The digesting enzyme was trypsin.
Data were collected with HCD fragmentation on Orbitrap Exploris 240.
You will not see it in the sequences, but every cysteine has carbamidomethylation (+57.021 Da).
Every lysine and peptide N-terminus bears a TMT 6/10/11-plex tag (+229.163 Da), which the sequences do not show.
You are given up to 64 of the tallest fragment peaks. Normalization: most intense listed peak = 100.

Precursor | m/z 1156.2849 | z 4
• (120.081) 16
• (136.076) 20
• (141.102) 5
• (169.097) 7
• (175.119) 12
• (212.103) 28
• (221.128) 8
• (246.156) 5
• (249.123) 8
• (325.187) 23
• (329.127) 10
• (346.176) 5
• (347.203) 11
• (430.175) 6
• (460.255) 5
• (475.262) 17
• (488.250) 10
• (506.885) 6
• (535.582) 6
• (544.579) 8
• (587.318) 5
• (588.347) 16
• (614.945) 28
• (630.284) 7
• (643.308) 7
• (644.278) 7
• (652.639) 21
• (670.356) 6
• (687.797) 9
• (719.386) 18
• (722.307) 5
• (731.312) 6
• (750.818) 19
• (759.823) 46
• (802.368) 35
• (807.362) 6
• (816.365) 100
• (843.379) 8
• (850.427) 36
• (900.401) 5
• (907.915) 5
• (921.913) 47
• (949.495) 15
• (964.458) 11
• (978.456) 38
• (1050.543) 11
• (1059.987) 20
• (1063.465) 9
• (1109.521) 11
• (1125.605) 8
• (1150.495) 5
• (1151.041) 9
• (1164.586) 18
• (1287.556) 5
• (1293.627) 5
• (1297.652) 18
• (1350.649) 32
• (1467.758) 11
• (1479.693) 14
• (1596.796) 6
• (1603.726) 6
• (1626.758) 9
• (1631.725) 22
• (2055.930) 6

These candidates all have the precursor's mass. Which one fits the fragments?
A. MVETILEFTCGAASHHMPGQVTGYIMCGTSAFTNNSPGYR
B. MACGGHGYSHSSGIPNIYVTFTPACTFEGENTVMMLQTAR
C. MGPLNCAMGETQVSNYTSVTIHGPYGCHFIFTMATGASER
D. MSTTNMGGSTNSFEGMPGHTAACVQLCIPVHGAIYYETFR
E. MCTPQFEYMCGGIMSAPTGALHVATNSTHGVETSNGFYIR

B fits best. Ion matches (b and y): 2 for A, 34 for B, 2 for C, 2 for D and 1 for E.

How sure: 0.99
Peak annotations: [(175.119, "y1 +R"), (246.156, "y2 +A"), (347.203, "y3 +T"), (475.262, "y4 +Q"), (588.347, "y5 +L"), (719.386, "y6 +M"), (850.427, "y7 +M"), (949.495, "y8 +V"), (1050.543, "y9 +T"), (1164.586, "y10 +N"), (1293.627, "y11 +E"), (1350.649, "y12 +G"), (1479.693, "y13 +E"), (1626.758, "y14 +F"), (2055.930, "y18"), (843.379, "b6"), (900.401, "b7 +G"), (1063.465, "b8 +Y"), (1150.495, "b9 +S"), (1287.556, "b10 +H"), (644.278, "b10++"), (687.797, "b11++ +S"), (731.312, "b12++ +S"), (759.823, "b13++ +G"), (506.885, "b13+++"), (1631.725, "b14 +I"), (816.365, "b14++"), (544.579, "b14+++"), (921.913, "b16++ +PN"), (614.945, "b16+++"), (978.456, "b17++ +I"), (652.639, "b17+++"), (1059.987, "b18++ +Y"), (1109.521, "b19++ +V"), (722.307, "b12-H2O++"), (750.818, "b13-H2O++"), (807.362, "b14-H2O++"), (1151.041, "b20-H2O++"), (1603.726, "a14"), (141.102, "internal PA-CO"), (169.097, "internal PA"), (212.103, "internal PN"), (221.128, "internal TF-CO"), (249.123, "internal TF"), (325.187, "internal IPN"), (329.127, "internal PAC"), (346.176, "internal FTP"), (430.175, "internal TPAC"), (488.250, "internal PNIY"), (587.318, "internal PNIYV"), (120.081, "Imm-F"), (136.076, "Imm-Y")]